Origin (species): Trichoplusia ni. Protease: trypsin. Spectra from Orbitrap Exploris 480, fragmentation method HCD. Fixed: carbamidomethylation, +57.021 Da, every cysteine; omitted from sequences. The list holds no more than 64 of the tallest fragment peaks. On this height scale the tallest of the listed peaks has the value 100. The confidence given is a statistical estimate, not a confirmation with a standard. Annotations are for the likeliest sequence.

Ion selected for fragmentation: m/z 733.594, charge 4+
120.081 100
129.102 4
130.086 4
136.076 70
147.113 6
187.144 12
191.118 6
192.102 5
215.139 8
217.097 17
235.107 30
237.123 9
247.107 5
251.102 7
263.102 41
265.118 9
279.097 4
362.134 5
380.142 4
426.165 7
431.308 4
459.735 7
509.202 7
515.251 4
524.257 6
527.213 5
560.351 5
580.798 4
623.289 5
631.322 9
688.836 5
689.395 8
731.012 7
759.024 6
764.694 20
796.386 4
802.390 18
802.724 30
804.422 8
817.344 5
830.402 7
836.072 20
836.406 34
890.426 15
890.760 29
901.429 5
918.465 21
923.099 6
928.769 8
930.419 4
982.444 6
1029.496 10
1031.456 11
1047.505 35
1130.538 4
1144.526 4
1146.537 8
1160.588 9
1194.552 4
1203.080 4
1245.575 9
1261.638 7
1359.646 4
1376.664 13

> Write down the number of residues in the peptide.
Its length is 24 residues.

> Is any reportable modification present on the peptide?
No, nothing to report.

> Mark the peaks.
120.081: imm(F), 129.102: y1-H2O, 130.086: y1-NH3, 136.076: imm(Y), 147.113: y1, 187.144: internal TL-CO, 215.139: internal TL, 235.107: a2, 237.123: internal YT-CO, 247.107: internal YT-H2O, 251.102: internal DY-CO, 263.102: b2, 265.118: internal YT, 279.097: internal DY, 362.134: internal DYT-H2O, 380.142: internal DYT, 426.165: b3, 431.308: y3, 459.735: y7(2+), 509.202: b4-H2O, 515.251: y8-H2O(2+), 524.257: y8(2+), 527.213: b4, 560.351: y4, 580.798: y9(2+), 631.322: y10(2+), 688.836: y11(2+), 689.395: y5, 731.012: y18(3+), 764.694: y19(3+), 802.390: y20(3+), 802.724: y20(3+) M+1, 804.422: y6, 836.072: y21(3+), 836.406: y21(3+) M+1, 890.426: y22(3+), 890.760: y22(3+) M+1, 901.429: y7-NH3, 918.465: y7, 928.769: y23(3+), 982.444: y16(2+), 1029.496: y8-H2O, 1047.505: y8, 1146.537: y19(2+), 1160.588: y9, 1203.080: y20(2+), 1261.638: y10, 1359.646: y11-NH3, 1376.664: y11

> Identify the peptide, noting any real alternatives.
FDYTLTARPCCAVDTIENDEERKK (confidence 0.99)

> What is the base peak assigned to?
m/z 120.081, ion imm(F), the immonium ion of phenylalanine.

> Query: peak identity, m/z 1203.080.
Ion y20(2+) is the peak at m/z 1203.080: the last 20 residues (LTARPCCAVDTIENDEERKK), charge 2+.

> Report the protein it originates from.
Protein purity of essence (LOC113494523, A0A7E5VK81), residues 3738 to 3761.

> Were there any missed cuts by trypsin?
Missed sites: 2, after R22 and K23.